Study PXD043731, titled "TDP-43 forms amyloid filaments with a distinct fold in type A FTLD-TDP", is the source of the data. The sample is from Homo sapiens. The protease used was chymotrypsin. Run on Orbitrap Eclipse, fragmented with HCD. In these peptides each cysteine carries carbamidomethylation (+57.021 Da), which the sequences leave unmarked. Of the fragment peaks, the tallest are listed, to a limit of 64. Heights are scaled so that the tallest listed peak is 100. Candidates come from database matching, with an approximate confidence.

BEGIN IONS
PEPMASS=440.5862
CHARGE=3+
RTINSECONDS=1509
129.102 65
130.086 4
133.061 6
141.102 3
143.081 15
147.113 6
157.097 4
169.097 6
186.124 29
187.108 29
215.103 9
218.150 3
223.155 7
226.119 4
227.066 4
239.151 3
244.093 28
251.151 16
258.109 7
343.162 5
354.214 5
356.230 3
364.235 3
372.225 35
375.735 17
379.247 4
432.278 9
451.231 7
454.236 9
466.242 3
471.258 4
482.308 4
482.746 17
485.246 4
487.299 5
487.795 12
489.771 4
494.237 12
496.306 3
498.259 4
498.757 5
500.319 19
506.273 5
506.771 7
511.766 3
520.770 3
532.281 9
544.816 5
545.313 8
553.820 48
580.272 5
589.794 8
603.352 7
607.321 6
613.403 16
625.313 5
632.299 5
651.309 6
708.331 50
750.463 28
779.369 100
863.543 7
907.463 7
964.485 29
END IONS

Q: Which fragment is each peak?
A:
147.11: y1
218.15: y2
372.23: y4
500.32: y5
613.40: y6
750.46: y7
375.74: y7++
863.54: y8
432.28: y8++
496.31: y9++
553.82: y10++
603.35: y11++
129.10: y1-H2O
130.09: y1-NH3
354.21: y4-H2O
487.80: y9-NH3++
544.82: y10-H2O++
186.12: a3
226.12: int(PGA)
343.16: int(VDQ)
364.24: int(IHI)
379.25: int(HIK)
494.24: int(DQIH)

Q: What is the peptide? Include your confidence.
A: GGVDQIHIKPGAK - 0.99

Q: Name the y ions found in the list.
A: y1, y2, y4, y5, y6, y7, y8, y9, y10 and y11.

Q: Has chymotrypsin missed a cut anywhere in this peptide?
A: Missed sites: 0.

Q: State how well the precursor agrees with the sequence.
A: Against the calculated m/z of 440.5859, the error is +0.8 ppm.

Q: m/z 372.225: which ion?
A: The annotation at m/z 372.225 is y4, which stands for the last 4 residues (PGAK), charge 1+.